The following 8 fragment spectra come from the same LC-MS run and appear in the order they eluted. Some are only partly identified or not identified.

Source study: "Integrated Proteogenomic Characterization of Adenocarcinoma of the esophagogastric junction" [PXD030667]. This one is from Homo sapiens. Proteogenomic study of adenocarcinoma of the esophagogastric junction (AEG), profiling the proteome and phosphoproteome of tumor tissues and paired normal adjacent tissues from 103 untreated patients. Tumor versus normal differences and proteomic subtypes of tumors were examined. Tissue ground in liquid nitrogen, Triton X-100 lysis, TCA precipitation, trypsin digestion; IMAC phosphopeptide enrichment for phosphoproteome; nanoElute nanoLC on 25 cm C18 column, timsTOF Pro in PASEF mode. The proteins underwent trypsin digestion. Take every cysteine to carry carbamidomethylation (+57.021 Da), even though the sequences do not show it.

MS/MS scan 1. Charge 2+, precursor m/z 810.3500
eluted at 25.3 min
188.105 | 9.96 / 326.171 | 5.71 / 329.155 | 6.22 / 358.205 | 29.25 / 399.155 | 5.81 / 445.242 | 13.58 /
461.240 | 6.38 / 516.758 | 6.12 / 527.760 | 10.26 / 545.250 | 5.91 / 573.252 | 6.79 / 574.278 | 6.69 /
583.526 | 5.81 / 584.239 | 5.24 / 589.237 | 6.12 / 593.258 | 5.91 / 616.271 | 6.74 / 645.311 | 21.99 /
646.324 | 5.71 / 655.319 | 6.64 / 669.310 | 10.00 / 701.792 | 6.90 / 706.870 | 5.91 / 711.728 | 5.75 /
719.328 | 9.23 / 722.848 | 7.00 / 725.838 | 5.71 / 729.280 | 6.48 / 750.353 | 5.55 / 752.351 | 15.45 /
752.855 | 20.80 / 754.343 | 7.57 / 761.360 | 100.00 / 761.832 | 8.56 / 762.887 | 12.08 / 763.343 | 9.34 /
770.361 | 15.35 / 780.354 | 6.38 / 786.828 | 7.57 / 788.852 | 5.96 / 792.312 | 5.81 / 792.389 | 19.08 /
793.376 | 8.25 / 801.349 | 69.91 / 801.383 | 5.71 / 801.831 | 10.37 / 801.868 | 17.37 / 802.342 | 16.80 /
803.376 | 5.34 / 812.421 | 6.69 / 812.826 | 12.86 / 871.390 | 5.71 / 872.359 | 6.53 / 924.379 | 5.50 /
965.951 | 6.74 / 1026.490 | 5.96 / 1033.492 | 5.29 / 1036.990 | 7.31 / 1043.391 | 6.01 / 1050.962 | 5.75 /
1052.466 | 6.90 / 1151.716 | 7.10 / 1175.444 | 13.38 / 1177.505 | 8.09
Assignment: KDSGS(+79.97)SSVFAESPGGK, 25%; or KDSGSS(+79.97)SVFAESPGGK, 25%; or KDSGSSS(+79.97)VFAESPGGK, 20%; or KDS(+79.97)GSSSVFAESPGGK, 20%
The peaks do not settle the modification site.
Identified fragments, taking the likeliest candidate:
| m/z | ion |
|---|---|
| 358.205 | y(4) |
| 445.242 | y(5) |
| 574.278 | y(6) |
| 645.311 | y(7) |
| 761.360 | precursor-H3PO4++ |
| 792.389 | y(8) |
| 801.349 | precursor-H2O++ |
| 801.831 | precursor-NH3++ |
| 1175.444 | b(11) |

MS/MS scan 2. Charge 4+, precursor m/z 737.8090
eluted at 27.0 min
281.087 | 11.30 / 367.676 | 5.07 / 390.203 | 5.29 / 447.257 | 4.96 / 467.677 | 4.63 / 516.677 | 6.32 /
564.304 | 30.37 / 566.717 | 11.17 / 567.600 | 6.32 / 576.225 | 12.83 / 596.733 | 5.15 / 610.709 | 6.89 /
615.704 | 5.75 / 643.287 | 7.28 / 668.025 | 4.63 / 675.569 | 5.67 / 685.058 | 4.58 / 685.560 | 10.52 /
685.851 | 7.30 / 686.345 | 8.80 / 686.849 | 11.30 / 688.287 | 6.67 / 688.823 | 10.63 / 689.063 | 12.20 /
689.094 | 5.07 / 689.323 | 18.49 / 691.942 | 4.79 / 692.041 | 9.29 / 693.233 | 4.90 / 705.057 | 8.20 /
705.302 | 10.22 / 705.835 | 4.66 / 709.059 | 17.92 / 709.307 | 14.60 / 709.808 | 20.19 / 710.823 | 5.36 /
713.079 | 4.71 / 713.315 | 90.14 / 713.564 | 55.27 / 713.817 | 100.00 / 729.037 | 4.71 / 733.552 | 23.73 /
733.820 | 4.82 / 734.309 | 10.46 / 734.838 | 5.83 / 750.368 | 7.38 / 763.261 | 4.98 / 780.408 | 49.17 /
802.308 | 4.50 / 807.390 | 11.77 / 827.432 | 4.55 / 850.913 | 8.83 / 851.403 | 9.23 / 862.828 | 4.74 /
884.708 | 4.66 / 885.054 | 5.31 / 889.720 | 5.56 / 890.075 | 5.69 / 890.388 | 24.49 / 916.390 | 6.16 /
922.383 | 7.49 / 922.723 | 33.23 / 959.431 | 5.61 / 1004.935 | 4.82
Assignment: LS(+79.97)PERSS(+79.97)DSESNENEPHLPHGVSQR, 30%; or LS(+79.97)PERS(+79.97)SDSESNENEPHLPHGVSQR, 25%; or LS(+79.97)PERSSDS(+79.97)ESNENEPHLPHGVSQR, 20%; or LS(+79.97)PERSSDSES(+79.97)NENEPHLPHGVSQR, 5%
The peaks do not settle the modification site.
Identified fragments, taking the likeliest candidate:
| m/z | ion |
|---|---|
| 281.087 | b(2) |
| 390.203 | y(3) |
| 447.257 | y(8)++ |
| 516.677 | b(8)++ |
| 564.304 | y(10)++ |
| 567.600 | y(15)+++ |
| 615.704 | b(10)-H2O++ |
| 685.851 | y(12)++ |
| 713.315 | precursor-H3PO4++++ |
| 713.564 | precursor-H3PO4++++ isotope |
| 713.817 | precursor-H3PO4++++ 2nd isotope |
| 733.552 | precursor-NH3++++ |
| 750.368 | y(13)++ |
| 780.408 | y(7) |
| 807.390 | y(14)++ |
| 850.913 | y(15)++ |

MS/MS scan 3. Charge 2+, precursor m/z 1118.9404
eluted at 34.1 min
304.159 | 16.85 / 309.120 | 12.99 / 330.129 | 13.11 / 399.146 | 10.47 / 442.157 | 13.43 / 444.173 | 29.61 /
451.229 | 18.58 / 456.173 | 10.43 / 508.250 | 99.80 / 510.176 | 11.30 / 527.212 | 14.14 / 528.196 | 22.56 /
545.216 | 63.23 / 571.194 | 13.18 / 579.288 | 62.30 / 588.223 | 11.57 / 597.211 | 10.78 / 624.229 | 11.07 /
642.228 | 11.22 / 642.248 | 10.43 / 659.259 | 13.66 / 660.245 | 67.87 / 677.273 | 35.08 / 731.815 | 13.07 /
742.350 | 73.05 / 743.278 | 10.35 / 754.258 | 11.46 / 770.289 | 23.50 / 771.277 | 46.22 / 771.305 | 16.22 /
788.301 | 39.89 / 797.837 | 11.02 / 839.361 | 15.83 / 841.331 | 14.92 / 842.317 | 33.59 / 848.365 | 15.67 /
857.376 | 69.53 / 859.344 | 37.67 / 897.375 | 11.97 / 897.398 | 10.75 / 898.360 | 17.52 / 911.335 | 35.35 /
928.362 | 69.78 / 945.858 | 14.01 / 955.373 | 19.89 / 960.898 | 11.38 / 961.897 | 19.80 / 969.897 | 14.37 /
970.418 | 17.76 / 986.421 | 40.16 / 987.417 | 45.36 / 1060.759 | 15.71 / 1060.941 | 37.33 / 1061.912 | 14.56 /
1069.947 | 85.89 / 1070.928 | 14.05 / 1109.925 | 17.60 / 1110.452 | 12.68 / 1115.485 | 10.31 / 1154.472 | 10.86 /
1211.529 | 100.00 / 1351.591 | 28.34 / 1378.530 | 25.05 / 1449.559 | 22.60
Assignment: AEENTDQAS(+79.97)PQEDYAGFER, 99%
Mods: phosphorylation on S9
Bonds covered: 14 of 18
Identified fragments:
| m/z | ion |
|---|---|
| 304.159 | y(2) |
| 330.129 | b(3) |
| 444.173 | b(4) |
| 451.229 | y(3) |
| 508.250 | y(4) |
| 527.212 | b(5)-H2O |
| 528.196 | b(5)-NH3 |
| 545.216 | b(5) |
| 579.288 | y(5) |
| 642.228 | b(6)-H2O |
| 660.245 | b(6) |
| 742.350 | y(6) |
| 770.289 | b(7)-H2O |
| 771.277 | b(7)-NH3 |
| 788.301 | b(7) |
| 797.837 | y(14)-H3PO4++ |
| 839.361 | y(7)-H2O |
| 841.331 | b(8)-H2O |
| 842.317 | b(8)-NH3 |
| 848.365 | y(15)-H3PO4++ |
| 857.376 | y(7) |
| 859.344 | b(8) |
| 928.362 | b(9)-H3PO4 |
| 945.858 | y(16)-NH3++ |
| 969.897 | y(17)-H3PO4++ |
| 986.421 | y(8) |
| 987.417 | y(8) isotope |
| 1069.947 | precursor-H3PO4++ |
| 1109.925 | precursor-H2O++ |
| 1211.529 | y(10) |
| 1351.591 | y(12)-H3PO4 |
| 1378.530 | y(11) |
| 1449.559 | y(12) |

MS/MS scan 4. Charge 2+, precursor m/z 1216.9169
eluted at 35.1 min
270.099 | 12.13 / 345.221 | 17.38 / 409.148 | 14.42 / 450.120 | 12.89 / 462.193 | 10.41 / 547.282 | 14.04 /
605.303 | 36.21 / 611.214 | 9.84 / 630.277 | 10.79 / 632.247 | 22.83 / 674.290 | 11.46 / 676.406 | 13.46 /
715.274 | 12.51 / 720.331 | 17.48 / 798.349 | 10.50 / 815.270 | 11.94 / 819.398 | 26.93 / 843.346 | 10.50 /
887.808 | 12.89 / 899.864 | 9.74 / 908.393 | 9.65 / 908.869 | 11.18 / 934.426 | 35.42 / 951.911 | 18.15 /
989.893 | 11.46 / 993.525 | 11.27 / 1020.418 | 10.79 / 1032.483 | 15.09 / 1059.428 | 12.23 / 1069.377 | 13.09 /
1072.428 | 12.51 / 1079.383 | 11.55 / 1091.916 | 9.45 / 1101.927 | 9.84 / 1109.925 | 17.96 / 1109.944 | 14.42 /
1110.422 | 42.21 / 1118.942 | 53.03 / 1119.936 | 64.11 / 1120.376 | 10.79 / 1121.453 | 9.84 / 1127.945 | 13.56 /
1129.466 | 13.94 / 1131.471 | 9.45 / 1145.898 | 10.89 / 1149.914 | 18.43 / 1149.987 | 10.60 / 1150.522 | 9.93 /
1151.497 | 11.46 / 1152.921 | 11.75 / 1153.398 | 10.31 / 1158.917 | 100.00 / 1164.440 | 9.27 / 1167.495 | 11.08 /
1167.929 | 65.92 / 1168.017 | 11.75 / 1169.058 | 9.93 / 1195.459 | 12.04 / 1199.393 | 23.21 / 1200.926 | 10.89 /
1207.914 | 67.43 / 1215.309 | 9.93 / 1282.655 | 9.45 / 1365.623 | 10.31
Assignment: EEGRCS(+79.97)SSDDDT(+79.97)DVDMEGLR, 25%; or EEGRCSSS(+79.97)DDDT(+79.97)DVDMEGLR, 25%; or EEGRCSS(+79.97)SDDDT(+79.97)DVDMEGLR, 15%; or EEGRCS(+79.97)SS(+79.97)DDDTDVDMEGLR, 10%
The peaks do not settle the modification site.
Identified fragments, taking the likeliest candidate:
| m/z | ion |
|---|---|
| 345.221 | y(3) |
| 605.303 | y(5) |
| 632.247 | b(5) |
| 720.331 | y(6) |
| 819.398 | y(7) |
| 934.426 | y(8) |
| 1167.929 | precursor-H3PO4++ |
| 1207.914 | precursor-H2O++ |

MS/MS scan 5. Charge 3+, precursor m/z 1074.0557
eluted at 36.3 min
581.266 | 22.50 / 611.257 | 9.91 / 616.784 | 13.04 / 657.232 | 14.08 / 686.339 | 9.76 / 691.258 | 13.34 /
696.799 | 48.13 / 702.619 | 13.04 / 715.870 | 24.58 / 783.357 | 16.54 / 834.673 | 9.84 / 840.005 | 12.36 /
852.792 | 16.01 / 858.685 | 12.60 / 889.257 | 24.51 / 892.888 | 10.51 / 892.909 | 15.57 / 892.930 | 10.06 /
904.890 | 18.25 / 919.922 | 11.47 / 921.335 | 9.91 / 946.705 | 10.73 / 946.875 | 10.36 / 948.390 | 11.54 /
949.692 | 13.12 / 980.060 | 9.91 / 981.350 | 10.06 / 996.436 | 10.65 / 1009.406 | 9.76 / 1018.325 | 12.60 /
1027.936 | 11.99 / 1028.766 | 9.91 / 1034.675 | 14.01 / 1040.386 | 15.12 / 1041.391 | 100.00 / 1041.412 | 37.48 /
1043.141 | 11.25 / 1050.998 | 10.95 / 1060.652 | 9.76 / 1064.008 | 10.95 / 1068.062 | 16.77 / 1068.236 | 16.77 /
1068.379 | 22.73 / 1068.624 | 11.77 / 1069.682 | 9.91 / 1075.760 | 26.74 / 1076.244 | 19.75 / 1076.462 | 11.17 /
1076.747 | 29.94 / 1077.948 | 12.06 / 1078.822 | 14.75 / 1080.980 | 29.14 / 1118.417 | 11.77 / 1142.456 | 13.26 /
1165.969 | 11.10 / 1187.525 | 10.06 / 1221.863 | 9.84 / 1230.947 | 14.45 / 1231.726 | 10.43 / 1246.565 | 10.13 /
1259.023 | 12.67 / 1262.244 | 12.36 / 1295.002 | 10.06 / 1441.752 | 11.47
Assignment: YDWS(+79.97)GAEES(+79.97)DDENAVCAAQNCQRPCK, 45%; or Y(+79.97)DWSGAEES(+79.97)DDENAVCAAQNCQRPCK, 15%
The peaks do not settle the modification site.
Identified fragments, taking the likeliest candidate:
| m/z | ion |
|---|---|
| 581.266 | y(9)++ |
| 616.784 | y(10)++ |
| 696.799 | y(11)++ |
| 1009.406 | y(17)-H2O++ |
| 1018.325 | b(8) |
| 1041.391 | precursor-H3PO4+++ |
| 1068.062 | precursor-H2O+++ |
| 1068.379 | precursor-NH3+++ |
| 1230.947 | y(20)++ |
| 1295.002 | y(22)++ |

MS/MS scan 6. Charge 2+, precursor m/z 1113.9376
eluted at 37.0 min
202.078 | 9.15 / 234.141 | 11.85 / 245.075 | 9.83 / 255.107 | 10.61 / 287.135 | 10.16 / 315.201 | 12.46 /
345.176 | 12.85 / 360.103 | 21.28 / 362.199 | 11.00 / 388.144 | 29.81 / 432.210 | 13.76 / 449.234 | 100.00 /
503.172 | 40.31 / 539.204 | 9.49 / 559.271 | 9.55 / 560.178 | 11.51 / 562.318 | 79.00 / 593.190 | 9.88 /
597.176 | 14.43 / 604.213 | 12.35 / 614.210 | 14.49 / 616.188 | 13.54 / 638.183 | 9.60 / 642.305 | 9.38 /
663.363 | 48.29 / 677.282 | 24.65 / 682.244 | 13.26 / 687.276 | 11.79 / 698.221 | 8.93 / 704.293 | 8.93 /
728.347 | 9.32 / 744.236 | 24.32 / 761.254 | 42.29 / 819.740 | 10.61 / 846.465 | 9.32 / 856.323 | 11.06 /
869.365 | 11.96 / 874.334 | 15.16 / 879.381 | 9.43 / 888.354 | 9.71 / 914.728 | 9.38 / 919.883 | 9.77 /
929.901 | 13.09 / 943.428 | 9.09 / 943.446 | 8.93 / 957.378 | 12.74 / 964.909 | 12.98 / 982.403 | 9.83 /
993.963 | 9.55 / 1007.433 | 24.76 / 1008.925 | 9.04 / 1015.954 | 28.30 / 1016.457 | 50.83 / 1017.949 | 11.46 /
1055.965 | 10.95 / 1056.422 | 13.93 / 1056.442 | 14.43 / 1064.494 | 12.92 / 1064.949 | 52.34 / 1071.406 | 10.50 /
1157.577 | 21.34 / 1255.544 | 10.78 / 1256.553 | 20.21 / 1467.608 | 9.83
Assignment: NSADDEELT(+79.97)NDS(+79.97)LTLSQSK, 99%
Mods: phosphorylation on T9 and phosphorylation on S12
Bonds covered: 11 of 18
Identified fragments:
| m/z | ion |
|---|---|
| 202.078 | b(2) |
| 234.141 | y(2) |
| 245.075 | int DE |
| 255.107 | b(3)-H2O |
| 345.176 | y(3)-NH3 |
| 360.103 | int DDE |
| 362.199 | y(3) |
| 388.144 | b(4) |
| 432.210 | y(4)-NH3 |
| 449.234 | y(4) |
| 503.172 | b(5) |
| 562.318 | y(5) |
| 614.210 | b(6)-H2O |
| 663.363 | y(6) |
| 744.236 | b(7)-NH3 |
| 761.254 | b(7) |
| 856.323 | b(8)-H2O |
| 874.334 | b(8) |
| 943.446 | y(8) |
| 957.378 | b(9)-H3PO4 |
| 1064.949 | precursor-H3PO4++ |
| 1071.406 | b(10)-H3PO4 |
| 1255.544 | y(11)-H3PO4 |

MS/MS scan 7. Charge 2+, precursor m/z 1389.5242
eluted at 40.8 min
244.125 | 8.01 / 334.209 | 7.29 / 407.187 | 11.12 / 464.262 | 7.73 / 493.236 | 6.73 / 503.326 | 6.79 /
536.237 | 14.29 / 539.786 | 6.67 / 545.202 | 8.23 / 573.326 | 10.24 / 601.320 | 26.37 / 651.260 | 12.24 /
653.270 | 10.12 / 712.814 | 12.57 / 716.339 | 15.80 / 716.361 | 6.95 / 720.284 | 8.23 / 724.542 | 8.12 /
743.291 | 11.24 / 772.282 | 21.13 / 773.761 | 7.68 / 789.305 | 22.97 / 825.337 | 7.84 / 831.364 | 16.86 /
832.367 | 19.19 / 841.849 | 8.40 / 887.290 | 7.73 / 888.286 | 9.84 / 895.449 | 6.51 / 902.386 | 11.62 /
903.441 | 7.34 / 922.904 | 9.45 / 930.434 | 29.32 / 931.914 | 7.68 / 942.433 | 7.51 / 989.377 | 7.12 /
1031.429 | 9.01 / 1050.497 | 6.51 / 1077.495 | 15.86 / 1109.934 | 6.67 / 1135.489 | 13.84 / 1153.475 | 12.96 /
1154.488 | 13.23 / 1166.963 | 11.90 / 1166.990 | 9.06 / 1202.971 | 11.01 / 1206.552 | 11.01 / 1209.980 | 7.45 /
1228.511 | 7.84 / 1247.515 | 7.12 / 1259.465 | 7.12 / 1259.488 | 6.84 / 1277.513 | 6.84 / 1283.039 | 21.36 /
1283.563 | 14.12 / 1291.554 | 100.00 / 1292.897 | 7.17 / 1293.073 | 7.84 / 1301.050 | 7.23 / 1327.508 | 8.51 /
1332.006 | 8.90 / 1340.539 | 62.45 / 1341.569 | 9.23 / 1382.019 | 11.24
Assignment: HIVNHDDVFEESEELS(+79.97)S(+79.97)DEEMK, 60%; or HIVNHDDVFEES(+79.97)EELSS(+79.97)DEEMK, 35%; or HIVNHDDVFEES(+79.97)EELS(+79.97)SDEEMK, 5%
The peaks do not settle the modification site.
Identified fragments, taking the likeliest candidate:
| m/z | ion |
|---|---|
| 407.187 | y(3) |
| 464.262 | b(4) |
| 536.237 | y(4) |
| 601.320 | b(5) |
| 651.260 | y(5) |
| 716.339 | b(6) |
| 720.284 | y(6)-H3PO4 |
| 831.364 | b(7) |
| 887.290 | y(7)-H3PO4 |
| 930.434 | b(8) |
| 931.914 | b(16)-H3PO4++ |
| 1077.495 | b(9) |
| 1206.552 | b(10) |
| 1340.539 | precursor-H3PO4++ |

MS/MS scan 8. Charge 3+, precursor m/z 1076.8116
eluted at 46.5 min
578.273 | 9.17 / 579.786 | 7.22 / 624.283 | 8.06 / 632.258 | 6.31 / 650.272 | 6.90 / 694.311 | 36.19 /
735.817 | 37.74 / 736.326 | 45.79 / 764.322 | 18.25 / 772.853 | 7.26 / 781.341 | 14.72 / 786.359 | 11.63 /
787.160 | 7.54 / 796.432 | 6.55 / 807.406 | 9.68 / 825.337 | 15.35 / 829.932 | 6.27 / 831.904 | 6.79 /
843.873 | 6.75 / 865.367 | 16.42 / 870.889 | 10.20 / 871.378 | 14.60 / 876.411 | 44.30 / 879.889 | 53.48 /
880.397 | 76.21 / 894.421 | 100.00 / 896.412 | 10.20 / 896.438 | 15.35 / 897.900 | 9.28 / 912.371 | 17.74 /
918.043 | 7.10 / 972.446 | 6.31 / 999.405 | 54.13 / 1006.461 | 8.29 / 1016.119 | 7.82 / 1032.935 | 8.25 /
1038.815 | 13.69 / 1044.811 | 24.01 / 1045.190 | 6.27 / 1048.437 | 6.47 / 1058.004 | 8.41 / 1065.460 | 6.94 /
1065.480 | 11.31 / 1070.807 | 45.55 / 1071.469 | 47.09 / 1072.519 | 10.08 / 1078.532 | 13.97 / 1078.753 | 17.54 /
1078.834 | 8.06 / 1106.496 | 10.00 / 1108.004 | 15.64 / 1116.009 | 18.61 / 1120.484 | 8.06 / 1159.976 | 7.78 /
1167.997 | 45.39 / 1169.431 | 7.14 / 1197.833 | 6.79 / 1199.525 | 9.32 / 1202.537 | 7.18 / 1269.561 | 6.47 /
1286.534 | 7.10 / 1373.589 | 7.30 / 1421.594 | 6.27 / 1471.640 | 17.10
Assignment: RWS(+79.97)LASLPSSGYGTNTPSSTVSSSCSSQEK, 85%; or RWSLAS(+79.97)LPSSGYGTNTPSSTVSSSCSSQEK, 5%
The peaks do not settle the modification site.
Mods: phosphorylation on S3
Bonds covered: 12 of 29
Identified fragments, taking the likeliest candidate:
| m/z | ion |
|---|---|
| 578.273 | y(5) |
| 694.311 | b(5) |
| 735.817 | y(14)++ |
| 764.322 | b(6)-NH3 |
| 781.341 | b(6) |
| 786.359 | y(15)++ |
| 796.432 | b(7)-H3PO4 |
| 825.337 | y(7) |
| 870.889 | b(16)-H2O++ |
| 871.378 | b(16)-NH3++ |
| 876.411 | b(7)-H2O |
| 879.889 | b(16)++ |
| 880.397 | b(16)++ isotope |
| 894.421 | b(7) |
| 912.371 | y(8) |
| 999.405 | y(9) |
| 1006.461 | b(19)-H2O++ |
| 1070.807 | precursor-H2O+++ |
| 1106.496 | b(21)-H2O++ |
| 1167.997 | y(23)++ |
| 1199.525 | y(11) |
| 1202.537 | b(23)++ |
| 1286.534 | y(12) |
| 1373.589 | y(13) |